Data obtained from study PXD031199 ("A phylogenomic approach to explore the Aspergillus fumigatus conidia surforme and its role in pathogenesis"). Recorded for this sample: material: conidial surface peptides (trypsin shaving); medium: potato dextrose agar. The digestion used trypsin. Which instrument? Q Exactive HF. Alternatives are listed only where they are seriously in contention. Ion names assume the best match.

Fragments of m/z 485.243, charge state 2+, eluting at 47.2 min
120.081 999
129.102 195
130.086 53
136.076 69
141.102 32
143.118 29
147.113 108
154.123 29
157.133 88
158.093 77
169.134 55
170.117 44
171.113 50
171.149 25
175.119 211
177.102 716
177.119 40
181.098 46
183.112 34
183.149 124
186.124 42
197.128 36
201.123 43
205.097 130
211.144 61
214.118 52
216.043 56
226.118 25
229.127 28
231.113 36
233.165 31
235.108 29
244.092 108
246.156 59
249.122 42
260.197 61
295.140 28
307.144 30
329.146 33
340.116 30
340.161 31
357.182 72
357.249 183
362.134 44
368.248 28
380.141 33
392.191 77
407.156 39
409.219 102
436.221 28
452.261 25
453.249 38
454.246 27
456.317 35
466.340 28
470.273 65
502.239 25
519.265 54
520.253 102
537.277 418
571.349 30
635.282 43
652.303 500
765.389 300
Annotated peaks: 175.12 y1; 246.16 y2; 409.22 y3; 537.28 y4; 652.30 y5; 765.39 y6; 205.10 b2; 158.09 y1-17; 229.13 y2-17; 392.19 y3-17; 519.27 y4-18; 520.25 y4-17; 635.28 y5-17; 177.10 a2; 235.11 int. YA; 244.09 int. DQ; 407.16 int. DQY; 120.08 imm(F); 136.08 imm(Y)
Best match: GFLDQYAR (confidence 99%)
Mods: none | Matched intensity: 64% | Bonds covered: 6 of 7 | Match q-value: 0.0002 | Order not shown by the fragments: G1-F2